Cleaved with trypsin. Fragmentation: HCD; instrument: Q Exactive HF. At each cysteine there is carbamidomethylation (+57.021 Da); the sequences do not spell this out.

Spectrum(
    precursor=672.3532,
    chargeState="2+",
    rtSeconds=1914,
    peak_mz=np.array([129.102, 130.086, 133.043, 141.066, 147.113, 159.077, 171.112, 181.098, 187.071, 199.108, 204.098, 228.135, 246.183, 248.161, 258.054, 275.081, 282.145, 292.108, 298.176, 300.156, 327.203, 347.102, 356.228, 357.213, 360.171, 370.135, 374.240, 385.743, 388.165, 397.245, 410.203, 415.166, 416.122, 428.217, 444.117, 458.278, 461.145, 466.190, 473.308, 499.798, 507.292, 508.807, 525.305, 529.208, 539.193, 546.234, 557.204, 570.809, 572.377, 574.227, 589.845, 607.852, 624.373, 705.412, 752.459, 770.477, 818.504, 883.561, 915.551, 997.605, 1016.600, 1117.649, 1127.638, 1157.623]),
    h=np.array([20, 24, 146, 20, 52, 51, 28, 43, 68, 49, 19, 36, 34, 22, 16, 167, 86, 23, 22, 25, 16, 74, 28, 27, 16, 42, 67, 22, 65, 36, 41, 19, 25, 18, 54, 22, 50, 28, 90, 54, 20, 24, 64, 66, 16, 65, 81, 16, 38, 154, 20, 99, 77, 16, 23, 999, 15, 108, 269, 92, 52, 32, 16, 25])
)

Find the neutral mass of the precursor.
Neutral mass: 1342.692 Da; formula: (m/z − 1.00728) × 2.

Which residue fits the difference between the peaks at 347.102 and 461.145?
The interval measures 114.043 and matches asparagine (N), residue mass 114.043.

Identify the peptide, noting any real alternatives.
GECNLPTVVQVK
Certainty: 99%

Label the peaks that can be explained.
129.10 -> y1-H2O, 130.09 -> y1-NH3, 133.04 -> imm(C(cam)), 147.11 -> y1, 159.08 -> a2, 171.11 -> internal PT-CO, 181.10 -> internal PT-H2O, 187.07 -> b2, 199.11 -> internal PT, 228.14 -> internal NL, 246.18 -> y2, 275.08 -> internal CN, 298.18 -> internal PTV, 327.20 -> internal VVQ, 347.10 -> b3, 356.23 -> y3-H2O, 357.21 -> y3-NH3, 374.24 -> y3, 385.74 -> y7++, 388.17 -> internal CNL, 397.25 -> internal PTVV, 444.12 -> b4-NH3, 461.15 -> b4, 473.31 -> y4, 525.31 -> internal PTVVQ, 546.23 -> a5, 557.20 -> b5-NH3, 570.81 -> y10-NH3++, 572.38 -> y5, 574.23 -> b5, 624.37 -> internal PTVVQV, 770.48 -> y7, 883.56 -> y8, 997.61 -> y9

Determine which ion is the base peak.
The m/z 770.477 peak is y7, meaning the last 7 residues (PTVVQVK), charge 1+.

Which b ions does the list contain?
b2, b3, b4 and b5.